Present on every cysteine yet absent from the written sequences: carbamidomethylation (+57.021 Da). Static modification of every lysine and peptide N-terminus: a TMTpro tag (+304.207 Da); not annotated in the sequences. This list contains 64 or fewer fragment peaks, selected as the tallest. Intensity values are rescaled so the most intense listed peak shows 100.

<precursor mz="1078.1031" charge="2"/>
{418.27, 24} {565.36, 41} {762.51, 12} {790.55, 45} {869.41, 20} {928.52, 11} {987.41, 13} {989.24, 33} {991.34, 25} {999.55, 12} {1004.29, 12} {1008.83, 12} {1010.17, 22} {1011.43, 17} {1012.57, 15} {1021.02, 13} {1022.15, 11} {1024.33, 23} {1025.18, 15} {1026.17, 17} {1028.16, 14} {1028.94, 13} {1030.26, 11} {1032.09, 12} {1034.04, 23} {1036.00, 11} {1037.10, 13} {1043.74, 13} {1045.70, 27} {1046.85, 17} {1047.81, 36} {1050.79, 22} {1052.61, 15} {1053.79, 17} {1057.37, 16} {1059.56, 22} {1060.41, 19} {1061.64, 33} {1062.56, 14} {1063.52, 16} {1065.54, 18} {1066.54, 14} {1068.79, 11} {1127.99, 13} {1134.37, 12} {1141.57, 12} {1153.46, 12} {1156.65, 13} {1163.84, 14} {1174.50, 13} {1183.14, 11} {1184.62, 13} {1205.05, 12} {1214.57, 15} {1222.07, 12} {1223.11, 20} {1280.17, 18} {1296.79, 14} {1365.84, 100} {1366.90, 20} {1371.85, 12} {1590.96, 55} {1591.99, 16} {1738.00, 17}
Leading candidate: LFPGAPPTAAAGSMMK
ID confidence: 90%
Modifications: only the fixed ones
Elemental formula: C85[13C]14H161N19[15N]4O25S2
Share of listed intensity explained: 33%
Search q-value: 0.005
Species: Homo sapiens
Identified fragments:
* 418.27 = b(1)
* 565.36 = b(2)
* 762.51 = a(5)
* 790.55 = b(5)
* 869.41 = b(6)-H2O or y(15)++
* 928.52 = y(6)
* 999.55 = y(7)
* 1052.61 = y(8)-H2O
* 1156.65 = b(9)
* 1365.84 = y(11)
* 1366.90 = y(11) iso1
* 1590.96 = y(14)
* 1591.99 = y(14) iso1
* 1738.00 = y(15)

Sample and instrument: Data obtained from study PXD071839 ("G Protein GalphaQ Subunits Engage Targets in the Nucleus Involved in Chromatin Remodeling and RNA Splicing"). The sample was sourced from Homo sapiens. Experimental condition: strain: HEK293A; material: cells; extract: streptavidin pulldown of biotinylated proteins; multiplexed conditions: Galphaq(Q209L)-TurboID, Galphaq(wild type)-TurboID, TurboID-CaaX control. The peptides come from proteins digested with trypsin. Instrument: Orbitrap Fusion (fragmentation by CID). Expect fragment mass errors of up to 0.5 m/z.